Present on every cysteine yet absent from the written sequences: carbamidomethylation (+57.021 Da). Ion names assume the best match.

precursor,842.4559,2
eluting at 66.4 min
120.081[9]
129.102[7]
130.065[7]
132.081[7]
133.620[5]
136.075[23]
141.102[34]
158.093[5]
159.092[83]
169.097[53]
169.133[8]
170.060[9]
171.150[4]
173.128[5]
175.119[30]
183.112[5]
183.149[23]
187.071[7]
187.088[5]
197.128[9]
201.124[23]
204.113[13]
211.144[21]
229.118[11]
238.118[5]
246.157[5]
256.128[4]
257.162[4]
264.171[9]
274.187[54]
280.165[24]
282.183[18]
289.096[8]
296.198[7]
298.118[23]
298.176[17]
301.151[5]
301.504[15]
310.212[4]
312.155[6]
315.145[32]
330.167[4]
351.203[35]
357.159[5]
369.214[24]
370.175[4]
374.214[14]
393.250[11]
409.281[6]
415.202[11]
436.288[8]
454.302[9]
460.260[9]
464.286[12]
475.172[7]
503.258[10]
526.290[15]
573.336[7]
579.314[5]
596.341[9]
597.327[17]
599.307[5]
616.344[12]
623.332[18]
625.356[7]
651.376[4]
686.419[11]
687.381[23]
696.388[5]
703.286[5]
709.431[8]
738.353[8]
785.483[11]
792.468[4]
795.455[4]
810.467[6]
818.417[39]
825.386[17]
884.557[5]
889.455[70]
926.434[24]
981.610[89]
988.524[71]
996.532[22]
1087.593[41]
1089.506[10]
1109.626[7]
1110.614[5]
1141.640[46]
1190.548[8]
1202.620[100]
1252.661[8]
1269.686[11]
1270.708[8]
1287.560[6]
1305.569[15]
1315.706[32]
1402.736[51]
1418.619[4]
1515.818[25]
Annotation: 175.12: y1 +R, 246.16: y2 +A, 374.21: y3 +Q, 503.26: y4 +E, 616.34: y5 +L, 687.38: y6 +A, 818.42: y7 +M, 889.46: y8 +A, 988.52: y9 +V, 1087.59: y10 +V, 1202.62: y11 +D, 1315.71: y12 +I, 1402.74: y13 +S, 1515.82: y14 +L, 169.10: b2 +AP, 282.18: b3 +L, 369.21: b4 +S, 597.33: b6 +ID, 696.39: b7 +V, 795.46: b8 +V, 158.09: y1-NH3, 264.17: b3-H2O, 351.20: b4-H2O, 464.29: b5-H2O, 579.31: b6-H2O, 141.10: a2, 173.13: int. LS-CO, 183.11: int. LS-H2O, 183.15: int. PL-CO, 201.12: int. LS, 211.14: int. PL, 229.12: int. ID, 280.17: int. PLS-H2O, 298.18: int. PLS, 526.29: int. PLSID, 625.36: int. PLSIDV
Proposed peptides:
#1 APLSIDVVAMALEQAR 90%
Molecular formula: C73H126N20O23S
Share of listed intensity explained: 52%
Backbone bonds with an ion: 14 of 15
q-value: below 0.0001
Neutral mass: 1682.897 Da
Residues the ladder does not order: A1-P2

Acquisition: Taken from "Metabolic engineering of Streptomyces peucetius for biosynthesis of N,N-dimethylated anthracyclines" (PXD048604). The sample was taken from Streptomyces peucetius subsp. caesius. Proteolytic enzyme: trypsin. Note that the data were acquired on Q Exactive HF with HCD fragmentation.